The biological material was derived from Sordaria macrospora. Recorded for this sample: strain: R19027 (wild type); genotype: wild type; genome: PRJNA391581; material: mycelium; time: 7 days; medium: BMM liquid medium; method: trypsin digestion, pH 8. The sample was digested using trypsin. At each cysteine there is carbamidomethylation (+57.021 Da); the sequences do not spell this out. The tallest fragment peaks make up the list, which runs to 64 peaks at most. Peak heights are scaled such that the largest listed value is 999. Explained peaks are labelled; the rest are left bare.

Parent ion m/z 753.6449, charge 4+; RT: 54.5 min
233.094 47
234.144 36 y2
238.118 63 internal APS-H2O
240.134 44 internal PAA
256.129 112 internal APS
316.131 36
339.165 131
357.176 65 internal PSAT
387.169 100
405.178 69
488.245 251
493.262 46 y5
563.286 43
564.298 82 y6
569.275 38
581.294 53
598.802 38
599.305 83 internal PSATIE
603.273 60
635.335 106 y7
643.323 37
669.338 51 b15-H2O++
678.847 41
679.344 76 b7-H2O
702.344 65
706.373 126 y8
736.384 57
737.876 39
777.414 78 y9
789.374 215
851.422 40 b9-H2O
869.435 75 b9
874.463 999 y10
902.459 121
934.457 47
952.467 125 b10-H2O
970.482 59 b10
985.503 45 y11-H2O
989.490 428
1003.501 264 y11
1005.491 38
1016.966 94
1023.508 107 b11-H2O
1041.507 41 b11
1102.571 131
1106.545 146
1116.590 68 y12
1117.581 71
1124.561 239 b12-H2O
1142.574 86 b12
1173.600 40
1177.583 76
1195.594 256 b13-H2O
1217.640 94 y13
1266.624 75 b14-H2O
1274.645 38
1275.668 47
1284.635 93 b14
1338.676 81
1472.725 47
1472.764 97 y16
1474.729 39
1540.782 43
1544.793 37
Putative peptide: EAEKPAATATATAAALAPSATIEPAAAATSASK
Confidence in the match: 0.99
Other candidates: n/a
Calculated mass: 3010.5459 Da; Protein match: Uncharacterized protein (SMACR_01642, A0A8S9A276); Location: 248-280; Neutral mass: 3010.550 Da
Likely interfering peptide: TMTAISLSVDPESR (2+, m/z 753.88): 233.094 -> b2, 405.178 -> b4, 488.245 -> y4, 603.273 -> y5, 702.344 -> y6, 789.374 -> y7, 902.459 -> y8, 989.490 -> y9, 1102.571 -> y10